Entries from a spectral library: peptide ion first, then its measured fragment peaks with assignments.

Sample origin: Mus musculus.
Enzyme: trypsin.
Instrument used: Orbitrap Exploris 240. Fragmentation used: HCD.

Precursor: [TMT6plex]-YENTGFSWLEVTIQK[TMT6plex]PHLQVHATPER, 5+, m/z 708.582
110.071 41 imm(H)
120.081 100 imm(F)
136.075 36 imm(Y)
159.091 86 imm(W)
175.119 21 y1
201.123 9 internal VT
215.138 13 internal TI
230.169 53 intact tag
243.134 14 internal LE
246.123 13 internal SW-CO
274.118 19 internal SW
360.181 17
376.275 47
463.307 10
486.323 11 internal QK[TMT6plex]
489.359 15
497.913 10
500.849 10
522.275 14 b2
550.838 9
562.354 24
573.299 10 y5
604.386 23
607.346 15
636.319 16 b3
642.842 13 y11++
662.047 21 y15+++
668.833 11
677.838 21
680.432 26
695.069 20 y16+++
710.356 20 y6
732.080 9
737.365 14 b4
738.083 16 y17+++
738.417 29 y17+++ 13C
739.352 11
775.779 23 y18+++
794.387 56 b5
806.460 16
809.425 10 y7
819.100 15
819.299 33
819.499 33
819.700 12
819.900 12
821.973 9
837.010 10
838.481 9
852.439 11
853.445 22
876.987 9 y13-NH3++
889.005 23
913.460 13 a6
937.483 18 y8
941.455 24 b6
942.546 11
970.537 21
992.566 19 y15++
1010.476 25 b7-H2O
1028.486 28 b7
1050.570 10 y9
1107.123 12
1284.678 32 y11
How sure: 99%

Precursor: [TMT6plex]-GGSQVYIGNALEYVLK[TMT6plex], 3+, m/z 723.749
110.071 91
120.081 55
136.076 74 imm(Y)
155.081 7
159.092 58
169.133 9
175.119 17
183.149 9
197.128 8
199.108 11
227.103 23
227.596 9
230.170 70 intact tag
243.109 10 internal GNA
271.661 9
343.254 7
356.145 26
376.276 100 y1
411.221 13
426.263 26
445.121 8
445.261 12
447.315 11
463.308 61
469.230 12
473.328 12
489.360 44 y2
504.334 7
507.317 10
523.345 24
559.302 17 b4
576.392 34
588.428 21 y3
588.814 28
615.406 12
630.377 11 a5
655.397 46
658.372 45 b5
679.815 18
689.477 16
740.488 8
751.495 17 y4
768.480 24
775.458 7
776.465 7
791.452 8
818.517 16
821.434 35 b6
823.435 13
846.492 12
851.521 10
862.492 9
869.532 22
880.535 12 y5
922.555 7
934.517 14 b7
940.566 38
947.561 7
958.534 8
974.514 7 b8-NH3
993.617 10 y6
1008.074 8
1044.613 31
1126.646 13
How sure: 99%

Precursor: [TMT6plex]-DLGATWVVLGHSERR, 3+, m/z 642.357
110.071 100 imm(H)
120.081 35
133.043 10
136.076 38
158.092 7 y1-NH3
159.092 42 imm(W)
173.150 7
175.119 41 y1
199.108 12
201.123 7
227.103 9
230.170 95 intact tag
235.119 7
248.180 9
329.238 7
343.254 9
345.197 7 b1
358.228 8
376.276 71
417.756 7
431.753 19
433.296 10
442.323 11
447.312 7
472.272 8
473.328 11
475.345 9
489.360 18
505.319 10
515.303 64 b3
525.363 8
528.334 10
530.785 24
543.372 20
560.398 19
562.785 8
571.336 11
586.340 10 b4
593.367 14
614.381 11
628.387 60
631.333 9
669.376 9 b5-H2O
687.388 31 b5
689.439 19
724.348 8 y6-NH3
725.437 7
741.375 7 y6
791.446 8
802.523 11
837.429 9 y7-NH3
850.448 11
873.466 19 b6
883.551 10
883.968 8
884.462 15
914.971 8
917.554 12
936.499 9 y8-NH3
948.441 7
972.535 13 b7
1000.584 16
1022.576 12
1128.632 7
How sure: 99%

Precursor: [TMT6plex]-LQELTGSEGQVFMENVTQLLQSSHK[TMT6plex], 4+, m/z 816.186
110.071 25 imm(H)
120.081 84 imm(F)
136.075 24
186.087 38 internal GQ
199.071 19 internal SE-H2O
203.118 13
217.081 17 internal SE
228.098 17
230.113 19 internal TQ
230.169 63 intact tag
244.092 13 internal EN
247.144 14 internal VF
251.121 17
256.092 13
297.155 12
343.197 13 internal TQL
343.254 28 b1
375.133 17 internal MEN
376.275 80 y1
387.249 14
398.741 20
407.747 30
427.252 16
461.764 25
464.775 15 y6++
471.312 23 b2
489.359 31
501.303 37
513.333 45 y2
535.289 17
557.846 14
585.346 19 y8++
600.357 100 b3
635.869 37 y9++
685.905 14
686.365 26
687.398 75 y4
713.439 97 b4
742.423 22 y11++
791.380 20
798.430 33 y5-NH3
806.947 19 y12++
812.869 17
814.487 72 b5
871.507 62 b6
872.464 22 y13++
928.540 97 y6
940.526 29 b7-H2O
946.002 15 y14++
946.501 31 y14++ 13C
950.529 13
958.541 58 b7
980.809 12
981.306 18
981.556 22
1009.486 13
1041.623 56 y7
1087.585 28 b8
1144.601 29 b9
1152.657 16 y8-NH3
1169.682 28 y8
1244.666 12 a10
1270.731 55 y9
1272.655 38 b10
How sure: 99%